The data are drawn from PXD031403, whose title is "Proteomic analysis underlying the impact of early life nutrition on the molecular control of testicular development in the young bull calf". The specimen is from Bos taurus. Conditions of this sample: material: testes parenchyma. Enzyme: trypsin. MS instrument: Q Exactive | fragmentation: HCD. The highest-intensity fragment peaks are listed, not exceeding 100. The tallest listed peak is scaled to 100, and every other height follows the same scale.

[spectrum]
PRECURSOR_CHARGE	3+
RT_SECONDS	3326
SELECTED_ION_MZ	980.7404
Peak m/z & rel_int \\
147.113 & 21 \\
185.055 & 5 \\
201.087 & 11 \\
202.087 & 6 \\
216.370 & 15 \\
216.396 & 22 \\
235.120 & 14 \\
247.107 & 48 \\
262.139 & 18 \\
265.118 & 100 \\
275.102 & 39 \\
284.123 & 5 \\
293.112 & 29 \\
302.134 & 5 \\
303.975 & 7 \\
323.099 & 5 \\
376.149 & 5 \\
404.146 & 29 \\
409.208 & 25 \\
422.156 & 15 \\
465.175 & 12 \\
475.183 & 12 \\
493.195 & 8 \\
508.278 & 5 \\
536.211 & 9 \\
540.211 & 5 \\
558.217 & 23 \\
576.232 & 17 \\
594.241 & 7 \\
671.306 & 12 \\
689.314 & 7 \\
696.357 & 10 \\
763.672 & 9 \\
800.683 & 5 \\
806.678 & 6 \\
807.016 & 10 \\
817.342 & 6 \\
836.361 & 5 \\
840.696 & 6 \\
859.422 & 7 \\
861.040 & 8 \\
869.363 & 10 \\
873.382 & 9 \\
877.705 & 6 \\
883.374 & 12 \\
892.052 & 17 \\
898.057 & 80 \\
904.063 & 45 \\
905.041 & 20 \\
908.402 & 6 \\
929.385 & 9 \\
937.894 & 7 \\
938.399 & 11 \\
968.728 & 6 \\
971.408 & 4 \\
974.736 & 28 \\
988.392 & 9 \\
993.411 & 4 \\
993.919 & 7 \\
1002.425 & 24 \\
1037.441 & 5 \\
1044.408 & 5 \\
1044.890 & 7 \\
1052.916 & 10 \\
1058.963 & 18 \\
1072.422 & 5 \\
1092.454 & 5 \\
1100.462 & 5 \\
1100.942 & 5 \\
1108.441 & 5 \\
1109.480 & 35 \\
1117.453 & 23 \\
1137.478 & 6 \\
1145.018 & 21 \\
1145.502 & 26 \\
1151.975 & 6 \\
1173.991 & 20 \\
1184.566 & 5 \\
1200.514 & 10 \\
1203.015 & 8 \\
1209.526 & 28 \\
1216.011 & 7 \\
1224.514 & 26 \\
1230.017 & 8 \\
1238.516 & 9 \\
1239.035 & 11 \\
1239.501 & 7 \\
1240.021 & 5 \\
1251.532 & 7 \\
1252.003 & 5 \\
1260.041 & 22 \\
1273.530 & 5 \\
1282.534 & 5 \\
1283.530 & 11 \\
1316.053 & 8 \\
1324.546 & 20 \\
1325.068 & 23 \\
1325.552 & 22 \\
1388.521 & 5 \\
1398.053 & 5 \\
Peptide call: YEATLEEC[Carbamidomethyl]C[Carbamidomethyl]AKDDQHAC[Carbamidomethyl]YSTVFDK (toss-up, 45%) / YEATELEC[Carbamidomethyl]C[Carbamidomethyl]AKDDQHAC[Carbamidomethyl]YSTVFDK (toss-up, 45%)
The order of two neighbouring residues is in doubt.
Interpreted peaks, taking the likeliest candidate:
265.118 → a(2)
275.102 → b(2)-H2O
293.112 → b(2)
974.736 → prec-H2O^3
1209.526 → y(10)-H2O
409.208 → y(3)
1002.425 → y(8)-NH3
1117.453 → y(18)^2
147.113 → y(1)
1324.546 → y(22)^2
262.139 → y(2)
883.374 → y(22)^3
696.357 → y(6)
1052.916 → y(17)^2
1238.516 → y(20)^2
1316.053 → y(22)-NH3^2
1230.017 → y(20)-NH3^2
689.314 → b(6)-H2O
859.422 → y(7)
1108.441 → y(18)-H2O^2
508.278 → y(4)
836.361 → b(7)
1044.408 → y(17)-NH3^2
284.123 → internal-EAT-H2O
302.134 → internal-EAT